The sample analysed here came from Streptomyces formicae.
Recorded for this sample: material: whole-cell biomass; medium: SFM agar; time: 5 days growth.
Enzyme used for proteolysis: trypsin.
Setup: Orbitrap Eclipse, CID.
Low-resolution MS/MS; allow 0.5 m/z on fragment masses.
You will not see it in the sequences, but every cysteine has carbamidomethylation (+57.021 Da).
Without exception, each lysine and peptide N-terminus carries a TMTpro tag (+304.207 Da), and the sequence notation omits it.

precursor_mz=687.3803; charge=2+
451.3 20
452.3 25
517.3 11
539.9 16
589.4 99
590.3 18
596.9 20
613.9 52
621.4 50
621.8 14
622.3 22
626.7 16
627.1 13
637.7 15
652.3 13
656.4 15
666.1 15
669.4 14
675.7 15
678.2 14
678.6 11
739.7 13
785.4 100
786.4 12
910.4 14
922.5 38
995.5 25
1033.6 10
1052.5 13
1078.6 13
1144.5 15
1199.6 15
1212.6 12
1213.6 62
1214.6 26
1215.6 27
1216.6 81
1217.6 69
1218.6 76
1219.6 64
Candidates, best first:
  FGFEPIGFR (near certain)
Molecular formula: C61[13C]7H97N13[15N]2O15; Calculated mass: 1372.7464 Da; Error: -0.3 ppm; Explained intensity: 32%; Bond coverage: 6 of 8; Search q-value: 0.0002; Observed mass: 1372.746 Da
Fragment matches:
451.3 20 ?
452.3 25 b(1)
517.3 11 ?
539.9 16 ?
589.4 99 y(5)
590.3 18 y(5) isotope
596.9 20 ?
613.9 52 ?
621.4 50 ?
621.8 14 ?
622.3 22 ?
626.7 16 ?
627.1 13 ?
637.7 15 ?
652.3 13 ?
656.4 15 b(3)
666.1 15 ?
669.4 14 ?
675.7 15 ?
678.2 14 parent-H2O 2+
678.6 11 ?
739.7 13 ?
785.4 100 b(4)
786.4 12 b(4) isotope
910.4 14 ?
922.5 38 y(8)
995.5 25 b(6)
1033.6 10 ?
1052.5 13 b(7)
1078.6 13 ?
1144.5 15 ?
1199.6 15 b(8)
1212.6 12 ?
1213.6 62 ?
1214.6 26 ?
1215.6 27 ?
1216.6 81 ?
1217.6 69 ?
1218.6 76 ?
1219.6 64 ?